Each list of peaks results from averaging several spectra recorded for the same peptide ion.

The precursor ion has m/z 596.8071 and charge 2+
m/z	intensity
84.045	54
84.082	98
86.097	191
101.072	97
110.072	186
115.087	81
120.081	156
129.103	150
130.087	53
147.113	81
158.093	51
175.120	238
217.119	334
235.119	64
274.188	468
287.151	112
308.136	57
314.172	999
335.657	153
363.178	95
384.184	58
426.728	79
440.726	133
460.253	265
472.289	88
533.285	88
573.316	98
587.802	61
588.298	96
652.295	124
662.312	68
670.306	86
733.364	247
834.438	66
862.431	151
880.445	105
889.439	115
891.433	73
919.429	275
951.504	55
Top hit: FRNLSDGEVR - near certain, 99%
PTMs: none
Chemical formula: C50H81N17O17
Monoisotopic mass: 1191.5996 Da
Share of listed intensity explained: 41%
Bond coverage: 5 of 9
Species: Escherichia coli
Annotated peaks: 84.05 -> E-H2O immonium; 86.10 -> L/I immonium; 120.08 -> F immonium; 158.09 -> y1-NH3; 175.12 -> y1; 274.19 -> y2; 287.15 -> b2-NH3; 460.25 -> y4; 587.80 -> precursor-H2O²⁺; 588.30 -> precursor-NH3²⁺; 662.31 -> y6; 733.36 -> b6; 889.44 -> y8; 891.43 -> a8; 919.43 -> b8

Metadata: Sample origin: Escherichia coli. The peptide ions were fragmented by HCD.